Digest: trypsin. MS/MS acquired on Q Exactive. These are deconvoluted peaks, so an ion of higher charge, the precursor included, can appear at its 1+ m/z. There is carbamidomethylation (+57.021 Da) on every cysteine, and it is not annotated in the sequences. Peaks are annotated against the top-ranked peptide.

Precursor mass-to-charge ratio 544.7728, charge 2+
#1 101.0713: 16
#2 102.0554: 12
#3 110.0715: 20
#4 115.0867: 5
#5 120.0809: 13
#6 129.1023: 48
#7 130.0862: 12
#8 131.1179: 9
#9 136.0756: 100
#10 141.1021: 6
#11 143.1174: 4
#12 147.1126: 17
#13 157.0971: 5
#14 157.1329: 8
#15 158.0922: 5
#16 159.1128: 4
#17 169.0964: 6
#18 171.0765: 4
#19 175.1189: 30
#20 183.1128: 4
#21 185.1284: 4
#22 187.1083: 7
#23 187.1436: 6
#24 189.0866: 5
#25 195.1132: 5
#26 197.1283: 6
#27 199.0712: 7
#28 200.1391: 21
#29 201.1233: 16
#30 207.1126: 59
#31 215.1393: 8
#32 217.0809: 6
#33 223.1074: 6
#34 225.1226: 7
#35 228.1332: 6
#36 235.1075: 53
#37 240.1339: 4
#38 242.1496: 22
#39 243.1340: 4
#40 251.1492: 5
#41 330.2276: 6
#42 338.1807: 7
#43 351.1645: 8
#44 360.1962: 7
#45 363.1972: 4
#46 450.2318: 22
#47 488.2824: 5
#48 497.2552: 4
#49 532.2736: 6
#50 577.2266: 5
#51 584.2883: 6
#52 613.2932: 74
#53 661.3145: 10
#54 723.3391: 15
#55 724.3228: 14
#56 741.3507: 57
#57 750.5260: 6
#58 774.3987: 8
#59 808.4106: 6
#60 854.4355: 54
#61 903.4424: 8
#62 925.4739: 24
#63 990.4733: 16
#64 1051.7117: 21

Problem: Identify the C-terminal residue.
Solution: R, that is, arginine.

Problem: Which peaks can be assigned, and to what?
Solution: 175.1189 (y1 +R) | 363.1972 (y3 +ST) | 450.2318 (y4 +S) | 613.2932 (y5 +Y) | 741.3507 (y6 +Q) | 854.4355 (y7 +L) | 925.4739 (y8 +A) | 235.1075 (b2 +YA) | 158.0922 (y1-NH3) | 723.3391 (y6-H2O) | 724.3228 (y6-NH3) | 207.1126 (a2) | 157.1329 (internal AL-CO) | 171.0765 (internal ST-H2O) | 185.1284 (internal AL) | 189.0866 (internal ST) | 242.1496 (internal LQ) | 101.0713 (Imm-Q) | 136.0756 (Imm-Y)

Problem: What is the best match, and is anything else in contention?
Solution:
* YALQYSSTR: confident

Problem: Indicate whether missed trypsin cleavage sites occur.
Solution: There are none.

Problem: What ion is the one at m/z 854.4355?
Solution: m/z 854.4355: y7, the last 7 residues (LQYSSTR), charge 1+.

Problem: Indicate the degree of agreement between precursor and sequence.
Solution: That is an error of +1.1 ppm, since the calculated m/z is 544.7722.

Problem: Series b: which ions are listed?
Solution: b2.